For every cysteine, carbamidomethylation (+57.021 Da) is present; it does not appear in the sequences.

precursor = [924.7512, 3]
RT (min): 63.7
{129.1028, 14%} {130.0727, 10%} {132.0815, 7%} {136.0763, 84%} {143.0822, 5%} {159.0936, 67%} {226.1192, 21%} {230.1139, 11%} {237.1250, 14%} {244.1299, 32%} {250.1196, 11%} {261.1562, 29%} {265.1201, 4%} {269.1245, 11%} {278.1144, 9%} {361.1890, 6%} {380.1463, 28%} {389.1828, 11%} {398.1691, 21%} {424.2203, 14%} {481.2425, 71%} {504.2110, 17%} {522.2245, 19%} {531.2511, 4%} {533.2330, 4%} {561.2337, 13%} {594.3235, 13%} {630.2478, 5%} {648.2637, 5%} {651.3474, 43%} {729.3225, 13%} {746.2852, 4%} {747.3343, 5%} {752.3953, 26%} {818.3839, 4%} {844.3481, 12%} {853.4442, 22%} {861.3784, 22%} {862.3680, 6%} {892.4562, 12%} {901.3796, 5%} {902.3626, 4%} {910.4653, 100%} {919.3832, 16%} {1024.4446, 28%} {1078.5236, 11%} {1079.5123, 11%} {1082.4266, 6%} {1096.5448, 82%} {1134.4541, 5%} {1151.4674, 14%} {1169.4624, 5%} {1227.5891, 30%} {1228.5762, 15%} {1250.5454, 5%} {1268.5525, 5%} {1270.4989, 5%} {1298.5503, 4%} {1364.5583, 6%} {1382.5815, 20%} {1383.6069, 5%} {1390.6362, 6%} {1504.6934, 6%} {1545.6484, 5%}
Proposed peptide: AATYDPGNEYSVNYMWGTTGIGYNK
Certainty: 0.99
Alternative assignments: -
Precursor error: +5.2 ppm; Share of listed intensity explained: 83%; Bonds covered: 16 of 24; Observed mass: 2771.232 Da
Marked peaks: y2 261.1562; y3 424.2203; y4 481.2425; y5 594.3235; y6 651.3474; y7 752.3953; y8 853.4442; y9 910.4653; y10 1096.5448; y11 1227.5891; y12 1390.6362; y13 1504.6934; b2 143.0822; b3 244.1299; b5 522.2245; b9 919.3832; b12 1268.5525; b13 1382.5815; b14 1545.6484; y1-H2O 129.1028; y9-H2O 892.4562; y10-H2O 1078.5236; y10-NH3 1079.5123; b3-H2O 226.1192; b4-H2O 389.1828; b5-H2O 504.2110; b9-H2O 901.3796; b9-NH3 902.3626; b11-H2O 1151.4674; b12-H2O 1250.5454; internal TY-CO 237.1250; internal NY-CO 250.1196; internal TY 265.1201; internal PGN 269.1245; internal NY 278.1144; internal TYD 380.1463; internal PGNE 398.1691; internal PGNEY 561.2337; internal PGNEYS 648.2637; imm(Y) 136.0763; imm(W) 159.0936

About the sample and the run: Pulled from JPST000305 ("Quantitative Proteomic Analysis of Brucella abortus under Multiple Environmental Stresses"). Species sampled: Brucella abortus. The sample: strain: 104-M; material: cells. Proteolytic enzyme: trypsin. Instrument = Q Exactive.